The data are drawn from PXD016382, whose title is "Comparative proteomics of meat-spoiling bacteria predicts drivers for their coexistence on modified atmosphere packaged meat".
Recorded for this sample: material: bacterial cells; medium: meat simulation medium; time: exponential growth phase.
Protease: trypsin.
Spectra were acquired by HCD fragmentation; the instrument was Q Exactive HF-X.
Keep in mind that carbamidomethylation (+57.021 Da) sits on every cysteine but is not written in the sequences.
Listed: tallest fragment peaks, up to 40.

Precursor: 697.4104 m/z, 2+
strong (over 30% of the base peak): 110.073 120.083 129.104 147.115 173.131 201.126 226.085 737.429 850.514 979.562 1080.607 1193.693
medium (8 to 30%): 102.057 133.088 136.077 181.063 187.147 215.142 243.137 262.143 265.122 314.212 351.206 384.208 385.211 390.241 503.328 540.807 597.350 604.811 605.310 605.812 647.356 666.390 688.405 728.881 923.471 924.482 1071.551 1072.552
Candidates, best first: {"SLITELAYLKDK": "99%"}
PTMs: none
Elemental formula: C64H108N14O20
Calculated mass: 1392.7864 Da
Mass error: +14.2 ppm
From protein: Adenylosuccinate synthetase (purA, A0AAW9K7M9)
Organism: Carnobacterium maltaromaticum
Observed mass: 1392.806 Da
Labelled peaks: 102.057 (imm. E), 129.104 (y1-H2O), 136.077 (imm. Y), 147.115 (y1), 173.131 (a2), 187.147 (int IT-CO), 201.126 (b2), 215.142 (int IT), 243.137 (int EL), 262.143 (y2), 314.212 (b3), 390.241 (y3), 503.328 (y4), 540.807 (y9^2+), 597.350 (y10^2+), 666.390 (y5), 688.405 (precursor-H2O^2+), 737.429 (y6), 850.514 (y7), 979.562 (y8), 1080.607 (y9), 1193.693 (y10)